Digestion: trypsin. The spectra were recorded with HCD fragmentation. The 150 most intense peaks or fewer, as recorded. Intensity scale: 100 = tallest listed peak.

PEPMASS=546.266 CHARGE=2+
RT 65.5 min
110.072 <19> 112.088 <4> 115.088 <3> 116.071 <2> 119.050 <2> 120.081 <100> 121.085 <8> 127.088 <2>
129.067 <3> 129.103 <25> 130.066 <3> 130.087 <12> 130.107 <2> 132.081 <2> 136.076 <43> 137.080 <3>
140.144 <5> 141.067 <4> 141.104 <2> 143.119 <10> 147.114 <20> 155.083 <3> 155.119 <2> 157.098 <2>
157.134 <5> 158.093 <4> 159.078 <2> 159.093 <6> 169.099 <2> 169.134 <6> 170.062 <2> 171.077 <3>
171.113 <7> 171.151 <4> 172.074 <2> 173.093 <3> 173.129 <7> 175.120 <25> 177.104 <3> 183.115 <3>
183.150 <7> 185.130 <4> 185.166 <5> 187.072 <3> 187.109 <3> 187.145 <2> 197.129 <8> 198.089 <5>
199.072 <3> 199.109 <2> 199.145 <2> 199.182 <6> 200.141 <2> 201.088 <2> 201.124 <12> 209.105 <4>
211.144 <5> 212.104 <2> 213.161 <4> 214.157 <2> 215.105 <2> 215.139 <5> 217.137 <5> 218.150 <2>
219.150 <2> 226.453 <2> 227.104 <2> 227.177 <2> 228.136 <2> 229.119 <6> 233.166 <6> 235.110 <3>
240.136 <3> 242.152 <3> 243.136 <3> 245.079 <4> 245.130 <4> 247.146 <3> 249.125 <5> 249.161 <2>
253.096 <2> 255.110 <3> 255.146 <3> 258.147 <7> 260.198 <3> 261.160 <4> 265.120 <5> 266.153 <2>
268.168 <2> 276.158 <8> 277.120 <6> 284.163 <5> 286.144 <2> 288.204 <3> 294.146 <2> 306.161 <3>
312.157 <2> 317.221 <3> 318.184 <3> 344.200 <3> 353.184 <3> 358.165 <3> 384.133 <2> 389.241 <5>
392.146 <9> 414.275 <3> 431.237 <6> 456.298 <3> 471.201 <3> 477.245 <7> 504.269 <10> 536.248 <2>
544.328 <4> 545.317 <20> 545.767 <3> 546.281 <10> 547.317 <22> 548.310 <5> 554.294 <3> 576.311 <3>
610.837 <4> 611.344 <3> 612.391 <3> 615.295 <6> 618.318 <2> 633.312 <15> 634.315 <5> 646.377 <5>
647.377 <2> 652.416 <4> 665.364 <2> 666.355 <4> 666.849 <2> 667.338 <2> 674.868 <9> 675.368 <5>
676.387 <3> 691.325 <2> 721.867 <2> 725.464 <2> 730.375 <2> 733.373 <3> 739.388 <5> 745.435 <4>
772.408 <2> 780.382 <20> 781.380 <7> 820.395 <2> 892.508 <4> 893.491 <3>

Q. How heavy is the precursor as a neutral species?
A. Subtract 1.00728 from the m/z and multiply the result by 2: 1090.517 Da.

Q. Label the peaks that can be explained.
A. y1 +K (147.11); y2 +E (276.16); y3 +I (389.24); y4 +D (504.27); y5 +E (633.31); y6 +F (780.38); b2 +(pyro)-QS (199.07); b3 +I (312.16); y1-H2O (129.10); y1-NH3 (130.09); y2-H2O (258.15); y5-H2O (615.30); b3-H2O (294.15); a2 (171.08); a3 (284.16); internal EDI (358.17); internal FED (392.15); imm F (120.08); imm F 13C (121.09); y1-H2O 13C (130.11); y5 13C (634.32); y6 13C (781.38)

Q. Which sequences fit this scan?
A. (pyro)-QSIFEDIEK (secure)